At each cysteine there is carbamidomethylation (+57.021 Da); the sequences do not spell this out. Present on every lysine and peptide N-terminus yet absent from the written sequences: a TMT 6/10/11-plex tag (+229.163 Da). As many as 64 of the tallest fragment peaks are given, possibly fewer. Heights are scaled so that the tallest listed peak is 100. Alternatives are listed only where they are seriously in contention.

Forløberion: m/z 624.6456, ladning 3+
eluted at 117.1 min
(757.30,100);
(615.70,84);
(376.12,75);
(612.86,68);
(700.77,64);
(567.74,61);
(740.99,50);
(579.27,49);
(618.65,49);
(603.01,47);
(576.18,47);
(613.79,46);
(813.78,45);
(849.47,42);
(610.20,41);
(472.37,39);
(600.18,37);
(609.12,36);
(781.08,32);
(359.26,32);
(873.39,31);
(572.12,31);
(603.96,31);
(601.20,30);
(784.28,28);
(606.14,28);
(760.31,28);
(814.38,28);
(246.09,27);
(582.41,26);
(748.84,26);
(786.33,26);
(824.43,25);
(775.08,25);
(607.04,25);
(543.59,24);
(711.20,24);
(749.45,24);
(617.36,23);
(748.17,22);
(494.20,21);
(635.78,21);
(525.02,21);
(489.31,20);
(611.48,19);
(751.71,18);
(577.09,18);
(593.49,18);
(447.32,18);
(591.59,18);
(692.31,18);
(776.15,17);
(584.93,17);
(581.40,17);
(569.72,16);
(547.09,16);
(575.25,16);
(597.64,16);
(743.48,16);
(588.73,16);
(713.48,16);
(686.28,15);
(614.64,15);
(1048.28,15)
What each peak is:
246.09 y2+
359.26 y3+
472.37 y4+
786.33 y7+
525.02 y9++
581.40 y10++
711.20 b4+
824.43 b5+
572.12 b8++
700.77 b10++
757.30 b11++
813.78 b12++
849.47 b13++
618.65 precursor-H2O+++
Best hit: FSSCIDM[Oxidation]GQELLAR (90%)
Modified residues: oxidation on M7
Error: +1.6 ppm
Share of listed intensity explained: 27%
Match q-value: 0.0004
Source protein: Spectrin beta chain (Sptbn2, Q68FG2)
Taxon: Mus musculus

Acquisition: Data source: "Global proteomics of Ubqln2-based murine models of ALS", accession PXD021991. The study's record names Homo sapiens and Mus musculus. Conditions of this sample: material: hippocampus; tmt channels: Ubqln2 knockout and wild type littermates mixed; method: TMT10-plex SPS-MS3, Orbitrap Fusion; fraction: 9. Digestion enzyme: trypsin. Ions fragmented via CID. Fragment masses are of low resolution, good to about 0.5 m/z.